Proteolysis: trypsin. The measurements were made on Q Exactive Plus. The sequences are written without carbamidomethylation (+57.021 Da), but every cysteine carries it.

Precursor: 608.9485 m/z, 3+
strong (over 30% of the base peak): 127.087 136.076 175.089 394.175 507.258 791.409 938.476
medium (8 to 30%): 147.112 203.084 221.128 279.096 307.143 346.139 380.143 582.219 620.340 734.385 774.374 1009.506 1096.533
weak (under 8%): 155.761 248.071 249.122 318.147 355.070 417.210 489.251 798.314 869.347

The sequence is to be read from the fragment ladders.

Neutral mass 1823.824 Da (precursor m/z 608.9485, 3+).

y series, C-terminal end first, starting from the mass of water plus a proton (19.018):
y1 147.112: +128.094 = K
y2 307.143: +160.031 = C(+57.02)
y3 394.175: +87.032 = S
y4 507.258: +113.083 = L/I
y5 620.340: +113.082 = L/I
y6 734.385: +114.045 = N
y7 791.409: +57.024 = G
y8 938.476: +147.067 = F
y9 1009.506: +71.030 = A
y10 1096.533: +87.027 = S
Whole peptide (MH+) minus the last y ion: 728.30 = a gap, left open

b-ion series, N-terminus onward, starting at 1.007 (a proton):
b2 203.084: +202.077 = a gap consistent with A + M, or D + S, or T + T
b(n) 582.219: +379.135 = a gap, left open

The complement of y 1096.533 lies 147.09 from b 582.219: F

What the steps support is [202.077 Da][379.135 Da]FSAFGNLLSCK; they leave the rest open. Any L could be I.

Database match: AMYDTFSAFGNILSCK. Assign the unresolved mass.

AM accounts for the 202.077 gap (calc. 202.078).
YDT accounts for the 379.135 gap (calc. 379.138).
Total: 1823.822 Da calculated, 1823.824 Da from the precursor.

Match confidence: very high
Fragment ions: 136.076 is imm Y, 147.112 is y1+, 175.089 is a2+, 203.084 is b2+, 221.128 is int(TF-CO), 248.071 is int(SC), 249.122 is int(TF), 279.096 is int(YD), 307.143 is y2+, 380.143 is int(YDT), 394.175 is y3+, 489.251 is y4-H2O+, 507.258 is y4+, 582.219 is b5+, 620.340 is y5+, 734.385 is y6+, 774.374 is y7-NH3+, 791.409 is y7+, 798.314 is b7-H2O+, 869.347 is b8-H2O+, 938.476 is y8+, 1009.506 is y9+, 1096.533 is y10+